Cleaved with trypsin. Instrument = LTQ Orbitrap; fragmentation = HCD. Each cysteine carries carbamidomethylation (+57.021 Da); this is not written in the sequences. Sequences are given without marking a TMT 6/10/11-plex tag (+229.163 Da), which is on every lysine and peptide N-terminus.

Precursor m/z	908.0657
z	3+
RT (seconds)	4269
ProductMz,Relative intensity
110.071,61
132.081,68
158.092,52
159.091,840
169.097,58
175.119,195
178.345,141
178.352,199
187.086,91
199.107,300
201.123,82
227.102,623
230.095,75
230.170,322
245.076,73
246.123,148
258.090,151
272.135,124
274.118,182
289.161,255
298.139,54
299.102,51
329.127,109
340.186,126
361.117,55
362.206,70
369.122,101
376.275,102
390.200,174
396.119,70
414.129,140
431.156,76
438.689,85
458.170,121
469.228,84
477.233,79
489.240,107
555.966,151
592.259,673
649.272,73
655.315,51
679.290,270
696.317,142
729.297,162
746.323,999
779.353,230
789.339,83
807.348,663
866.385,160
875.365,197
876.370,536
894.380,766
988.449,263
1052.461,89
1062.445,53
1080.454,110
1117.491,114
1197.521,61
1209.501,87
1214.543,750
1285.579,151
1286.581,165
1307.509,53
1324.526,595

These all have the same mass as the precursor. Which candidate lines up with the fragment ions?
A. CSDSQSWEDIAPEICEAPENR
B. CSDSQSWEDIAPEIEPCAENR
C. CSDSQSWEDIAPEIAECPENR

CSDSQSWEDIAPEIEPCAENR, labeled B. b and y ions matched in the spectrum: 16 for A, 19 for B and 16 for C.

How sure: 0.99
Ions assigned:
158.09 y1-NH3
159.09 imm. W
169.10 int(AP)
175.12 y1
199.11 int(PE-CO)
227.10 int(PE)
230.10 int(PC-CO)
230.17 cleaved tag
245.08 int(ED)
246.12 int(SW-CO)
258.09 int(PC)
272.14 y2-NH3
274.12 int(SW)
289.16 y2
298.14 int(APE)
329.13 int(PCA)
340.19 int(PEI)
361.12 int(CAE)
362.21 a1
390.20 b1
431.16 int(WED)
458.17 int(EPCA)
469.23 int(PEIE)
477.23 b2
489.24 y4
592.26 b3
649.27 y5
679.29 b4
729.30 y6-NH3
746.32 y6
779.35 a5
789.34 b5-H2O
807.35 b5
866.39 a6
875.37 y7
876.37 b6-H2O
894.38 b6
988.45 y8
1052.46 a7
1062.45 b7-H2O
1080.45 b7
1117.49 y9
1197.52 y10-NH3
1209.50 b8
1214.54 y10
1285.58 y11
1286.58 y11 13C
1307.51 b9-NH3
1324.53 b9